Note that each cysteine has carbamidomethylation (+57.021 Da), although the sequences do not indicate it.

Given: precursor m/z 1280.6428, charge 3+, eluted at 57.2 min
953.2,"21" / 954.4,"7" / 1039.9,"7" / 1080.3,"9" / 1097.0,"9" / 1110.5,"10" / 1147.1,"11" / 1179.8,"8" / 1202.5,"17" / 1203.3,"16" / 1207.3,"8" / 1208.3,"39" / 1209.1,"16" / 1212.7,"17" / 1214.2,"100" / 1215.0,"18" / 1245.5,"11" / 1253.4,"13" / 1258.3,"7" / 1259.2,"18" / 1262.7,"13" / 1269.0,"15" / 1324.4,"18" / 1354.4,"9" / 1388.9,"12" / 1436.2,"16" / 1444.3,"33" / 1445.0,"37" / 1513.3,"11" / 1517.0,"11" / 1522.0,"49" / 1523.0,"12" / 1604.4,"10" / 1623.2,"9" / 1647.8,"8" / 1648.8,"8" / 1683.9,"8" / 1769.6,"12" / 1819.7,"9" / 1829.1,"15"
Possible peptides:
#1 SLPAVQSDERLQPLLNHLSHSYTGQDYSTQGNVGK 90%
Theoretical neutral mass: 3838.8874 Da | Precursor error: +5.0 ppm | Matched intensity: 50% | Backbone bonds with an ion: 13 of 34 | Protein's organism: Homo sapiens | Precursor neutral mass: 3838.907 Da | Order not shown by the fragments: S1-L2, P3-Q6, S7-D8, E9-Q12, P13-L15, H17-H20, S21-Y22, G24-D26, Y27-T29, G31-N32, V33-K35
Fragment annotation:
953.2 y9+
954.4 y9+ M+1
1039.9 y19++
1080.3 b29+++
1097.0 y20++
1214.2 y33+++
1253.4 y12+
1258.3 y23++
1324.4 b12+
1354.4 y13+
1444.3 b26++
1522.0 y27++
1604.4 y15+
1623.2 y29++
1647.8 b15+
1648.8 b15+ M+1
1683.9 b30++
1769.6 b32++

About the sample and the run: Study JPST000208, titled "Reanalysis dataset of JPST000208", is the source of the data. The biological material was derived from Homo sapiens. Proteins were cut into peptides with trypsin. Which instrument? LTQ Orbitrap Velos. MS2 resolution: low (0.5 m/z tolerance).